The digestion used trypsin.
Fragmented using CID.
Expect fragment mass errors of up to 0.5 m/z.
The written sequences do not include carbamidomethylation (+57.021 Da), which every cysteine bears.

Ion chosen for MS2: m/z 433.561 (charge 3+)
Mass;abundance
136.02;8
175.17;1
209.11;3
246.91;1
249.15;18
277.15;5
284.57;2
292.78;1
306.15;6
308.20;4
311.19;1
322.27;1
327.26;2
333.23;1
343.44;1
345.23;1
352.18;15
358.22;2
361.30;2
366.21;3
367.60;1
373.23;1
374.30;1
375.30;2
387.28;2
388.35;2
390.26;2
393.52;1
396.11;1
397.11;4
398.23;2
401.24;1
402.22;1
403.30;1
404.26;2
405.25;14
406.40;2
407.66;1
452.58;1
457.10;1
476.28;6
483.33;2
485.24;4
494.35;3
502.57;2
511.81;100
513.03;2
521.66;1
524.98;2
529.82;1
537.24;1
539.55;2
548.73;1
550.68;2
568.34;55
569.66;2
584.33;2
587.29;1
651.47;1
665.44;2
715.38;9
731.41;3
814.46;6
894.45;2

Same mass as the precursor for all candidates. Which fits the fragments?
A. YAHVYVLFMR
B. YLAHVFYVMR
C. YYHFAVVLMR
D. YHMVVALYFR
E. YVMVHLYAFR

The answer is B, YLAHVFYVMR.

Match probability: 99%
Marked peaks:
511.81	y8^2+
568.34	y4
249.15	a2
405.25	y3
715.38	y5
476.28	y7^2+
306.15	y2
814.46	y6
277.15	b2
485.24	b4
731.41	b6
366.21	b6^2+
358.22	y5^2+
387.28	y3-H2O
584.33	b5
406.40	y3 iso1